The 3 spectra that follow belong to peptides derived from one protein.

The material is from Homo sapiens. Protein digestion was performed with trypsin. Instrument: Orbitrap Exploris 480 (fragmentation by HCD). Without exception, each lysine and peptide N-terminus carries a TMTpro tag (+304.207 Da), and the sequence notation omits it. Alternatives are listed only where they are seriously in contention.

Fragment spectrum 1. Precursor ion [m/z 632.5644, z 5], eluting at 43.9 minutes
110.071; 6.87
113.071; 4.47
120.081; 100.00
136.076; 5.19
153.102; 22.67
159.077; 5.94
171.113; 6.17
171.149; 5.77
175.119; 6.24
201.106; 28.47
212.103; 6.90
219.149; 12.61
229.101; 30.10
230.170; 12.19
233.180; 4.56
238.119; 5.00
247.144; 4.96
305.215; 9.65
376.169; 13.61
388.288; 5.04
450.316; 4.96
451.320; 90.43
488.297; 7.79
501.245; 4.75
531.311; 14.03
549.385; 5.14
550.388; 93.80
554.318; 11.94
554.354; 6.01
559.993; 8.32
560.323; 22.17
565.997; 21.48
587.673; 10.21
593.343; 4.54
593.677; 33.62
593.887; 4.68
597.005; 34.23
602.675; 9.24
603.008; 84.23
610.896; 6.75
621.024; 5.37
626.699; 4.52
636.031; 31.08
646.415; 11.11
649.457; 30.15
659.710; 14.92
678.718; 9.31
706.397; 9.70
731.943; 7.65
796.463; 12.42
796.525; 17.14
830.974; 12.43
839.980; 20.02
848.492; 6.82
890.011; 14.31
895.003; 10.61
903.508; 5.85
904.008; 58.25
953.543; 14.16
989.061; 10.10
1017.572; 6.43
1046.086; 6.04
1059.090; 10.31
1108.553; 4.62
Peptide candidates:
1) KRGHVFEESQVAGTPMFVVK - 99%
Peaks accounted for: Imm-F at 120.081, y2 at 550.388, y1 at 451.320, b10(3+) at 603.008, b10(2+) at 904.008, b11(3+) at 636.031, y3 at 649.457, internal PM at 229.101, internal PM-CO at 201.106, b9(3+) at 560.323, b9(2+) at 839.980, y4 at 796.525, b12(3+) at 659.710, b11(2+) at 953.543, b8(3+) at 531.311, internal PMF at 376.169, internal VF-CO at 219.149, b9-H2O(2+) at 830.974, b8(2+) at 796.463, b10-H2O(2+) at 895.003, b14-H2O(2+) at 1059.090, b12(2+) at 989.061, cleaved tag at 305.215, b13(3+) at 678.718, b7(3+) at 488.297, b7(2+) at 731.943, Imm-H at 110.071, b13(2+) at 1017.572, internal VA at 171.113, internal GT at 159.077, b19(3+) at 903.508, internal VF at 247.144, b5(2+) at 593.887

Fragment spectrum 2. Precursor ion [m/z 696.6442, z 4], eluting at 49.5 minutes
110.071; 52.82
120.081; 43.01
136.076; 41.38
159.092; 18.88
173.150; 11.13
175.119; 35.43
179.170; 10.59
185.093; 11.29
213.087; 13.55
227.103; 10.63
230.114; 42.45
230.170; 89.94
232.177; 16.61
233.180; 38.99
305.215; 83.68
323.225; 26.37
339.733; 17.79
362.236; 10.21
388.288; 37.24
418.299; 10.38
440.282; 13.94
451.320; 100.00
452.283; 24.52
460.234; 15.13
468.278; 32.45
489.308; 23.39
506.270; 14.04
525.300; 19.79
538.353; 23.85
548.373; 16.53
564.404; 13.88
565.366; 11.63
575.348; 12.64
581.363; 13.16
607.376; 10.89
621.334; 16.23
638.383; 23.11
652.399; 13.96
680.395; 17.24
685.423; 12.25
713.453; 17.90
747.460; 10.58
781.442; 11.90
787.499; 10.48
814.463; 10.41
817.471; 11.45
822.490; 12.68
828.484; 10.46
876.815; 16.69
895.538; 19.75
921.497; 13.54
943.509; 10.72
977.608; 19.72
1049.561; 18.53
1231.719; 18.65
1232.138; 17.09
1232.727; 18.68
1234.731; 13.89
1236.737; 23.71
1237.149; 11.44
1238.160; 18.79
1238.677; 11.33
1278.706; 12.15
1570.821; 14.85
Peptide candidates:
1) YLAEKYEWDVAEARK - 99%
Peaks accounted for: y1 at 451.320, cleaved tag at 305.215, Imm-Y at 136.076, b1 at 468.278, y6(2+) at 489.308, y6 at 977.608, Imm-W at 159.092, y3(2+) at 339.733, b6-NH3(2+) at 680.395, y10 at 1570.821, b3 at 652.399, a1 at 440.282, b2 at 581.363, y8 at 1278.706, b4 at 781.442, b5(2+) at 607.376

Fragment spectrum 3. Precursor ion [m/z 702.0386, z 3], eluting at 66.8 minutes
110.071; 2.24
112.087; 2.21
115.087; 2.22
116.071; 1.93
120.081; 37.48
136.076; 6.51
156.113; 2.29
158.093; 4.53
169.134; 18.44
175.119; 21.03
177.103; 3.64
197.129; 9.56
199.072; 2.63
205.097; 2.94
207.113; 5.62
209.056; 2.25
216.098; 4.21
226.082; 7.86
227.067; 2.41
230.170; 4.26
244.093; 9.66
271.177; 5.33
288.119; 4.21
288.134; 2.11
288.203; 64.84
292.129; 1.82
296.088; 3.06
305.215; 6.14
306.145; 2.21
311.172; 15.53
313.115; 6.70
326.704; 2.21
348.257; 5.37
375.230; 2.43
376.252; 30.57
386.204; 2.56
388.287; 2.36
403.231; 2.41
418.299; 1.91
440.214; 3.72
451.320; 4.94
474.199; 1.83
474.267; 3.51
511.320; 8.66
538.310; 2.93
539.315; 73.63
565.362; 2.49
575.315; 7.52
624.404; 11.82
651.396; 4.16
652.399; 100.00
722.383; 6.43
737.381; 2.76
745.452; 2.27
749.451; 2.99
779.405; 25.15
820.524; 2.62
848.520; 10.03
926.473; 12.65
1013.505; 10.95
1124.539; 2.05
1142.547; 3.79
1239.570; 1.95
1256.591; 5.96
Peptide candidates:
1) AYLPVNESFGFTADLR - 99%
Peaks accounted for: b3 at 652.399, b2 at 539.315, y2 at 288.203, Imm-F at 120.081, b1 at 376.252, y7 at 779.405, y1 at 175.119, internal PV-CO at 169.134, internal PVN at 311.172, y8 at 926.473, a3 at 624.404, y9 at 1013.505, b5 at 848.520, internal NE at 244.093, internal PV at 197.129, a2 at 511.320, internal NE-H2O at 226.082, y5 at 575.315, Imm-Y at 136.076, y6 at 722.383, cleaved tag at 305.215, y11 at 1256.591, a1 at 348.257, y2-NH3 at 271.177, y1-NH3 at 158.093, internal NE-CO at 216.098, internal TAD at 288.119, y10 at 1142.547, internal PVNE at 440.214, internal FG-CO at 177.103, y4 at 474.267, b4 at 749.451, internal FG at 205.097, a5 at 820.524, y3-NH3 at 386.204, y3 at 403.231, internal GFT at 306.145, Imm-R-NH3 at 112.087, internal GFT-H2O at 288.134, y10-H2O at 1124.539, y11-NH3 at 1239.570, internal SFG at 292.129

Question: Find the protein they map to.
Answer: Elongation factor 2 (EEF2, P13639).

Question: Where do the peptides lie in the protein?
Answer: YLAEKYEWDVAEARK (634-648), KRGHVFEESQVAGTPMFVVK (766-785), AYLPVNESFGFTADLR (786-801).

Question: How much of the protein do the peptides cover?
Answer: Covered residues: 51/858 (6%).